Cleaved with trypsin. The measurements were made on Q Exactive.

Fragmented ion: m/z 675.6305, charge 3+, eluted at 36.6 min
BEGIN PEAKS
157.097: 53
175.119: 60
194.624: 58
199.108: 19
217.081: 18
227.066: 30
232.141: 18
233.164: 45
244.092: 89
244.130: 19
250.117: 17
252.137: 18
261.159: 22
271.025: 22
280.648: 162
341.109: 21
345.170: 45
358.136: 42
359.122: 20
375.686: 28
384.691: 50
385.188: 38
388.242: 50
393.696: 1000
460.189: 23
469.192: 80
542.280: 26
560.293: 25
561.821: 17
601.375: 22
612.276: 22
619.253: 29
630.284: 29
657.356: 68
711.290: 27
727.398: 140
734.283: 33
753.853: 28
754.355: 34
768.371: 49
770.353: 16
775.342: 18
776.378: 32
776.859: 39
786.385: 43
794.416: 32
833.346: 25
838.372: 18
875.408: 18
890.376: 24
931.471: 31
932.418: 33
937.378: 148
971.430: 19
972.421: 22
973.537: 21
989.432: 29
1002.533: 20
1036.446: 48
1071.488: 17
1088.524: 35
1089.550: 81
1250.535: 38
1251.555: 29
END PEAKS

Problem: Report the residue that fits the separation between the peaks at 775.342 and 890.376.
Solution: That is a gap of 115.034, so it matches aspartate (D) (residue mass 115.027).

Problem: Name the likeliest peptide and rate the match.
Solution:
1. GVSGSC(+57.02)NIDVVC(+47.98)PEGDGRR: strong

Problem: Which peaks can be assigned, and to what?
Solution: 157.097 (b2) | 175.119 (y1) | 194.624 (y3^2+) | 244.130 (b3) | 252.137 (y4^2+) | 280.648 (y5^2+) | 345.170 (y6^2+) | 359.122 (internal EGDG) | 384.691 (y7-H2O^2+) | 385.188 (y7-NH3^2+) | 388.242 (y3) | 393.696 (y7^2+) | 460.189 (y8-H2O^2+) | 469.192 (y8^2+) | 542.280 (y5-H2O) | 560.293 (y5) | 612.276 (internal PEGDGR) | 768.371 (y7-H2O) | 775.342 (b8) | 786.385 (y7) | 890.376 (b9) | 937.378 (y8) | 971.430 (b10-H2O) | 972.421 (b10-NH3) | 989.432 (b10) | 1036.446 (y9) | 1071.488 (b11-NH3) | 1250.535 (y11)

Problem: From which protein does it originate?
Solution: Protease 1 (P15636, Achromobacter lyticus), residues 206 to 224.

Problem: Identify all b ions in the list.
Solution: b2, b3, b8, b9 and b10.

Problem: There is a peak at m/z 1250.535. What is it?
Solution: The signal at m/z 1250.535 is annotated y11: the last 11 residues (DVVCPEGDGRR), charge 1+.